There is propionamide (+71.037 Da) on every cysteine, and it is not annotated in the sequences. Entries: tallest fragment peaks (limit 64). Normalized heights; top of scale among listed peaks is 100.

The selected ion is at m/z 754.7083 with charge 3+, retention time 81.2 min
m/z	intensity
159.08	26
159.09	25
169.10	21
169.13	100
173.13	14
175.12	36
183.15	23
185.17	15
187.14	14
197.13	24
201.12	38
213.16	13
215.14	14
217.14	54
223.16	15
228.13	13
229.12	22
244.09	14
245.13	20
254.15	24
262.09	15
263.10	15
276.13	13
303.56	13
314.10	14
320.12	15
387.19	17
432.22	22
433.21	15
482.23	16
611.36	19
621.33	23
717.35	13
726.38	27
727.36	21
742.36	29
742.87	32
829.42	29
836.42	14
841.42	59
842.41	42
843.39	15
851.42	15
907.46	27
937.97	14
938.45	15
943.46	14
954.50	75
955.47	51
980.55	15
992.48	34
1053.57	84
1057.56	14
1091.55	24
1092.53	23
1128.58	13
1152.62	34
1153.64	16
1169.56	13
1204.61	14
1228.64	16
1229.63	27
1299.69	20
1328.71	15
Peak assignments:
b2 159.08
y1 175.12
internal GAD 244.09
b3-H2O 254.15
internal FGA 276.13
internal DFG 320.12
b4 387.19
y5 611.36
y6 726.38
y15^2 836.42
y7 841.42
y17^2 938.45
y8 954.50
y9 1053.57
y10 1152.62
y11 1299.69
First choice: GTLDFGADADFVVLDDSLHVR (confidence 0.99)
Modifications: none
Error: +2.9 ppm
Explained intensity: 31%
Bond coverage: 11 of 20
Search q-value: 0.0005
Protein match: N-acetylglucosamine-6-phosphate deacetylase (AMDHD2, A7MBC0)
Taxon: Bos taurus
Neutral mass: 2261.103 Da
Residues whose order the peaks leave open: G1-T2, L3-D4, F5-G6, A7-D10, S17-V20

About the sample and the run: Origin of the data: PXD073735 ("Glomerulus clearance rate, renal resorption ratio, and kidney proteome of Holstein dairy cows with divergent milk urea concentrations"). Organism: Bos taurus. Experimental condition: strain: German Holstein; material: kidney cortex and medulla; medium: total mixed ration, 15% crude protein. Digestion of the proteins employed trypsin. Instrument used: Q Exactive HF.